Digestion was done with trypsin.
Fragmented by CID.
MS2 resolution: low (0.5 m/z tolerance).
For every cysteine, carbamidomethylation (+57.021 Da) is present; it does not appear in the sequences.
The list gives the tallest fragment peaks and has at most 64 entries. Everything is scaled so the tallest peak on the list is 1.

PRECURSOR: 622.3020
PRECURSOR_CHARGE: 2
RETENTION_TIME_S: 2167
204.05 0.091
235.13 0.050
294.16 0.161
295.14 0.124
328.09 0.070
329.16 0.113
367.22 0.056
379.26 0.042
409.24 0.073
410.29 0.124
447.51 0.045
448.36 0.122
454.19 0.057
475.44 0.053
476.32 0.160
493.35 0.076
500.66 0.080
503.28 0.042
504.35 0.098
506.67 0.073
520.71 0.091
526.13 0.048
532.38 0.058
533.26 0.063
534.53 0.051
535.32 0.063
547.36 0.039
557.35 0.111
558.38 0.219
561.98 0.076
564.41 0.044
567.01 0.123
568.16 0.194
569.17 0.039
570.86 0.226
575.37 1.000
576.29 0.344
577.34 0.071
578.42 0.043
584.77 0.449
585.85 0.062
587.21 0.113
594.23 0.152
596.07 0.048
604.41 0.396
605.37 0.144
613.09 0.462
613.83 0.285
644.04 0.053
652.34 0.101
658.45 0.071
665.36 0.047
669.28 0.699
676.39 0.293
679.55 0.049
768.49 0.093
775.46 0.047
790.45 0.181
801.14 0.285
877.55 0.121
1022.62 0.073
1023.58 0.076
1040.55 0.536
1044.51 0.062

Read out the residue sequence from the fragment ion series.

The uncharged mass of the precursor at m/z 622.3020 (2+) is 1242.589 Da.

Starting from water plus a proton (19.018), the y series reads from the C-terminus:
y2 204.05: +185.03 = a gap that could be A + N, or G + K/Q
y3 367.22: +163.17 = Y
y4 454.19: +86.97 = S
y5 568.16: +113.97 = N
y6 669.28: +101.12 = T
y7 768.49: +99.21 = V
y9 1044.51: +276.02 = a gap that could be E + F, or E + M(+15.99), or L/I + Y
Taking the last y ion from MH+ leaves 199.09 = a gap that could be A + K/Q

We read the b series from the N-terminus, starting from a proton (1.007):
b 329.16: +328.15 = a stretch of undetermined residues
b 476.32: +147.16 = F
b 575.37: +99.05 = V
b 676.39: +101.02 = T
b 790.45: +114.06 = N
b 877.55: +87.10 = S
b 1040.55: +163.00 = Y
Delta mass, final b ion to full peptide (MH+ minus water): 185.04 = a gap that could be A + N, or G + K/Q

b 329.16 plus y 1044.51 differs from the neutral mass plus two protons by 129.07 = E

Together the steps give [gap 199.09]EFVTNSY[gap 185.03], with each open stretch written as its mass.

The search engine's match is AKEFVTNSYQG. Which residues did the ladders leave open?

Gap 199.09 -> AK (199.132)
Gap 185.03 -> QG (185.080)
Whole peptide: calculated 1242.588 Da, measured 1242.589.

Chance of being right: 99%
Marked peaks:
- y2, 204.05
- b3, 329.16
- y3, 367.22
- a4, 448.36
- y4, 454.19
- b4, 476.32
- a5, 547.36
- b5-H2O, 557.35
- b5-NH3, 558.38
- y5, 568.16
- y5 iso1, 569.17
- b5, 575.37
- b5 iso1, 576.29
- b10++, 584.77
- prec-H2O++, 613.09
- y6-NH3, 652.34
- b6-H2O, 658.45
- y6, 669.28
- b6, 676.39
- y7, 768.49
- b7, 790.45
- b8, 877.55
- b9-H2O, 1022.62
- b9-NH3, 1023.58
- b9, 1040.55
- y9, 1044.51